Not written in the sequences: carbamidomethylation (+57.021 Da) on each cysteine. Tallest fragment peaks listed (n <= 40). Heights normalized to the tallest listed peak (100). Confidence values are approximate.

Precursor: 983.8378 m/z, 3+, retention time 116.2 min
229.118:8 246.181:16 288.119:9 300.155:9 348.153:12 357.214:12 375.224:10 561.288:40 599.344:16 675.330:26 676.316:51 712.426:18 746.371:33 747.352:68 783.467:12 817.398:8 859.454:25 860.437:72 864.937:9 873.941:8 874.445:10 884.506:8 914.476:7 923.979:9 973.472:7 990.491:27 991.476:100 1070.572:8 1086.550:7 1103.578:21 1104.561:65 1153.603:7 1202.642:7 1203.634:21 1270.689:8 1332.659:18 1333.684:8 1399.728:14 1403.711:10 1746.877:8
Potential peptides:
  LEKLDIATGETVEFAEVLMIAN[Deamidated]GEEVK, probable, 95%
Formula: C130H213N29O46S; Error: -0.8 ppm; Share of listed intensity explained: 80%; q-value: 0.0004; Source protein: Large ribosomal subunit protein bL21 (rplU, P0AG49); Position in protein: 22-48; Taxon: Escherichia coli; Measured neutral mass: 2948.492 Da; Residues whose order the peaks leave open: L1-D5, G9-E10, T11-V12, G23-E24, V26-K27
Ions assigned: 229.118 internal-LD, 246.181 y2+, 288.119 internal-TGE, 300.155 internal-DIA, 348.153 internal-EFA, 357.214 y3-H2O+, 375.224 y3+, 561.288 y5+, 599.344 b5+, 676.316 y6+, 712.426 b6+, 747.352 y7+, 783.467 b7+, 860.437 y8+, 864.937 b16-H2O++, 873.941 b16++, 874.445 b16++ isotope, 884.506 b8+, 914.476 b17-H2O++, 973.472 y9-H2O+, 991.476 y9+, 1070.572 b10+, 1086.550 y10-H2O+, 1104.561 y10+, 1153.603 b11-H2O+, 1203.634 y11+, 1270.689 b12+, 1332.659 y12+, 1399.728 b13+, 1403.711 y13+, 1746.877 b16+

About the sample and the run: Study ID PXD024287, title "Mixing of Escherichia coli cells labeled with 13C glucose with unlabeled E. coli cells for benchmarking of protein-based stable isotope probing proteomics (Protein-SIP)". The origin of the sample is Escherichia coli. The peptides come from proteins digested with trypsin. Note that the data were acquired on Q Exactive Plus with HCD fragmentation.